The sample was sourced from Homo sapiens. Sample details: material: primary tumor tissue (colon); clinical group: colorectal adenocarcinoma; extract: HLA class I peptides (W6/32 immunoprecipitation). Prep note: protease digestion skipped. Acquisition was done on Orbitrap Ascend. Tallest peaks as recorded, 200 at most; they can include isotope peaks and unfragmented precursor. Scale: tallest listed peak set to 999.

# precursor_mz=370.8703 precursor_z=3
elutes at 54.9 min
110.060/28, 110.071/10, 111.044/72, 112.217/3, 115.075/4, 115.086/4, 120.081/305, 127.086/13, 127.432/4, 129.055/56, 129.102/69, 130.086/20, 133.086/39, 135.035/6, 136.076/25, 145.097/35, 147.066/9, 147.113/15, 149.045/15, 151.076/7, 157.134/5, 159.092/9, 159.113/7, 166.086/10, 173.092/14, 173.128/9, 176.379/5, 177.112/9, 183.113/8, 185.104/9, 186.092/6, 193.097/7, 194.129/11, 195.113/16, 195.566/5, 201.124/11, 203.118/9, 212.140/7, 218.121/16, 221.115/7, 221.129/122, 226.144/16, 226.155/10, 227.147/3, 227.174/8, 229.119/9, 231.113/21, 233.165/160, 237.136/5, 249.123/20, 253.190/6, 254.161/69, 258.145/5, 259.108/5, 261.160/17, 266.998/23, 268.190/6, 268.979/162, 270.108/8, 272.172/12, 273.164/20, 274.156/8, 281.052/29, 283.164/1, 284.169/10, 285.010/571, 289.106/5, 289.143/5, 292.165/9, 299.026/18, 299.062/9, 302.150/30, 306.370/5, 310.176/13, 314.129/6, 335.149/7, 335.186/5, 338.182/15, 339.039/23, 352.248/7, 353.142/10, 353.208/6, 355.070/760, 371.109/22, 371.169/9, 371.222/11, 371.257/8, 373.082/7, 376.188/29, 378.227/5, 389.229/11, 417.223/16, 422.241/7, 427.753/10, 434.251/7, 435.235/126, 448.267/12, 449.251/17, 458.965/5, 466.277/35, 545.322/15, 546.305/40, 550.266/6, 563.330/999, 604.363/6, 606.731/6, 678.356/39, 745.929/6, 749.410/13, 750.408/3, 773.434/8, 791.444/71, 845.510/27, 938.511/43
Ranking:
1. ATFLDPRYK | firm
PTMs: none | Intensity explained: 39% | Bonds covered: 7 of 8 | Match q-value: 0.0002 | Observed mass: 1109.589 Da | Stretches of unproven order: A1-T2
Ions assigned: {"120.08": "imm. F", "129.10": "y1-H2O", "130.09": "y1-NH3", "136.08": "imm. Y", "145.10": "a2", "147.11": "y1", "173.09": "b2", "292.17": "a3", "302.15": "b3-H2O", "310.18": "y2", "376.19": "int. FLD", "417.22": "int. PRY", "448.27": "y3-H2O", "449.25": "y3-NH3", "466.28": "y3", "545.32": "y4-H2O", "546.31": "y4-NH3", "563.33": "y4", "678.36": "y5", "773.43": "y6-H2O", "791.44": "y6", "938.51": "y7"}